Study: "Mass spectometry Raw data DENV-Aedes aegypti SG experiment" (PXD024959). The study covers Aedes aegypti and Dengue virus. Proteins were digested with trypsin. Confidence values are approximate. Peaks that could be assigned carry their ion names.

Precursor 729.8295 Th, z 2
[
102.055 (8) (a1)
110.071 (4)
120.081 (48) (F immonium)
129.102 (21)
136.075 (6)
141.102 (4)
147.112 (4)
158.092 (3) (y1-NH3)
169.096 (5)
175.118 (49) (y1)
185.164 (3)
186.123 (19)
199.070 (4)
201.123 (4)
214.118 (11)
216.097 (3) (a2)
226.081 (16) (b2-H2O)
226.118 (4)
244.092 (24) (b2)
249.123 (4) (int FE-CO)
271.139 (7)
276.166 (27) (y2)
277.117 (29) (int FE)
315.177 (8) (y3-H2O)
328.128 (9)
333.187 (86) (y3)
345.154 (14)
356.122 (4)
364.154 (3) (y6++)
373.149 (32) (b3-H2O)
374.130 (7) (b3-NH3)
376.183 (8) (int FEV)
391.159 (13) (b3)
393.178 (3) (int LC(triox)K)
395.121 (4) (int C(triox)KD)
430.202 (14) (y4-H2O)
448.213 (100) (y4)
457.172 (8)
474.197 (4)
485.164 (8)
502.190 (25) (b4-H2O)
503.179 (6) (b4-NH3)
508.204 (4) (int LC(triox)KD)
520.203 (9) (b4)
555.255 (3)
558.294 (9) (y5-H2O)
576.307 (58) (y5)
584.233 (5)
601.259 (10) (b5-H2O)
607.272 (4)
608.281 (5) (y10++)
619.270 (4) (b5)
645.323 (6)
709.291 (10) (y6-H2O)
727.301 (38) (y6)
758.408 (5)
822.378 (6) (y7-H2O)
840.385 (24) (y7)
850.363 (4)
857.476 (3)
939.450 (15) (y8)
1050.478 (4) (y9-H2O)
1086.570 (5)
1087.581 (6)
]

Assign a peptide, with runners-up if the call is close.
ENFEVLC(triox)KDGTR
Assignment confidence: 90%

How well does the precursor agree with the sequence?
Against the calculated m/z of 729.8301, the error is -0.8 ppm.

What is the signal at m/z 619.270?
The signal at m/z 619.270 corresponds to b5, namely the first 5 residues (ENFEV), charge 1+.

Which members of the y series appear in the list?
y1, y2, y3, y4, y5, y6, y7, y8 and y10.

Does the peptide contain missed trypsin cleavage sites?
n = 1; after K8.